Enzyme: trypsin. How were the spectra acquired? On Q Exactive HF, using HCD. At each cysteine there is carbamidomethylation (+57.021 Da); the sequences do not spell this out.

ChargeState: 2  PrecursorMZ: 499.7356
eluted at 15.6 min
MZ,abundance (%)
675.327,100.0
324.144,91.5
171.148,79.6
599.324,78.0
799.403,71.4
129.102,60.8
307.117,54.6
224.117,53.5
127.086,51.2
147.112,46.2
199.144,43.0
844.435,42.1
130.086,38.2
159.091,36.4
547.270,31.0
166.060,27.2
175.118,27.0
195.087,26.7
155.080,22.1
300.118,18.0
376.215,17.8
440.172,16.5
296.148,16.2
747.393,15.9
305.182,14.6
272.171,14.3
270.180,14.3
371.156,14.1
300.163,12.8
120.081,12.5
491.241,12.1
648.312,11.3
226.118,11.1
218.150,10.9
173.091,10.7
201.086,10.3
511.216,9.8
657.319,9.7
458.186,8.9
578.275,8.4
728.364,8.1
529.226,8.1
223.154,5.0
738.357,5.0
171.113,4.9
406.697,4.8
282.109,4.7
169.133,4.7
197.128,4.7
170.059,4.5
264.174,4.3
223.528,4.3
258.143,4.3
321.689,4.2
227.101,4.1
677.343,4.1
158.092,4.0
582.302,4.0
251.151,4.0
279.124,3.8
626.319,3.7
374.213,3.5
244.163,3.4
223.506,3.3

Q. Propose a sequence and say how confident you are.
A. WHPSDASAK [secure]

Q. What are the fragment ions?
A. 129.102 [y1-H2O]; 130.086 [y1-NH3]; 147.112 [y1]; 159.091 [Imm-W]; 218.150 [y2]; 282.109 [internal PSD-H2O]; 296.148 [a2]; 300.118 [internal PSD]; 305.182 [y3]; 324.144 [b2]; 371.156 [internal PSDA]; 376.215 [y4]; 406.697 [y8^2+]; 458.186 [internal PSDAS]; 491.241 [y5]; 529.226 [internal PSDASA]; 578.275 [y6]; 657.319 [y7-H2O]; 675.327 [y7]
Probably mixed in: VVAEPQAQR, 2+, precursor 499.27. Ions: 175.118 [y1]; 199.144 [b2]; 270.180 [b3]; 374.213 [y3]; 599.324 [y5]; 728.364 [y6]; 799.403 [y7]